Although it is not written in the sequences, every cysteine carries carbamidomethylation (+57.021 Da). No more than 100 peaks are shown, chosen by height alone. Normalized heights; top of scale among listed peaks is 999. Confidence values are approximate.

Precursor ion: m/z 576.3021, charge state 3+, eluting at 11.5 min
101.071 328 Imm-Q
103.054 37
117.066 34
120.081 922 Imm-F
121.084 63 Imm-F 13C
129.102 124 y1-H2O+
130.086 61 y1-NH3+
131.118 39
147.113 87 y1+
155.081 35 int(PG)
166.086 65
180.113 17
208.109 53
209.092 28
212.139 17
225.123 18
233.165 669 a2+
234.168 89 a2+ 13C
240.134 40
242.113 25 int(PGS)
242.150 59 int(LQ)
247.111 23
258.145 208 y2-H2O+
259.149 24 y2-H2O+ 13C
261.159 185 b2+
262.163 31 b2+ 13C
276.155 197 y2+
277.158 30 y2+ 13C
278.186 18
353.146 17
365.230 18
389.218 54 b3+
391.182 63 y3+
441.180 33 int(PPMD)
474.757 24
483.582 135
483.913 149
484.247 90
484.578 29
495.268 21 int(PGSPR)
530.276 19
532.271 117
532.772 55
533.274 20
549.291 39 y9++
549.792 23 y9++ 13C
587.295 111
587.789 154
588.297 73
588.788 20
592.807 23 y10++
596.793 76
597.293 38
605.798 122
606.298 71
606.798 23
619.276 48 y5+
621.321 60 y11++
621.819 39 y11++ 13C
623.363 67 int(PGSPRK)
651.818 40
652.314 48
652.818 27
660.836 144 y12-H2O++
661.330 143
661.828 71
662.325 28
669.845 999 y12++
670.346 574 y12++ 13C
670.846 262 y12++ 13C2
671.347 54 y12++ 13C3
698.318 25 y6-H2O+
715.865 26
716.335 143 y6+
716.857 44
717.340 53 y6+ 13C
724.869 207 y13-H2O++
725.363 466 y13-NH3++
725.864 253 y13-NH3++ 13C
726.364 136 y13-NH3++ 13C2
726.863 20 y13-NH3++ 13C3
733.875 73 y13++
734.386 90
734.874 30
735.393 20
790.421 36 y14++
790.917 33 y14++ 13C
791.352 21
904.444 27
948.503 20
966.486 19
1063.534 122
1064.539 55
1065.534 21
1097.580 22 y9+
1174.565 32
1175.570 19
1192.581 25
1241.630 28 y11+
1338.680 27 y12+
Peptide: FLQPGSPRKPPMDEK
Match confidence: high
Modified residues: none
Monoisotopic mass: 1725.8872 Da
Precursor mass error: -1.6 ppm
Matched intensity: 73%
Neutral mass: 1725.884 Da

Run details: The specimen is from Homo sapiens. Recorded for this sample: method: Q Exactive, LC-MS/MS. The protein sample was treated with trypsin for digestion. Peptide fragmentation: HCD.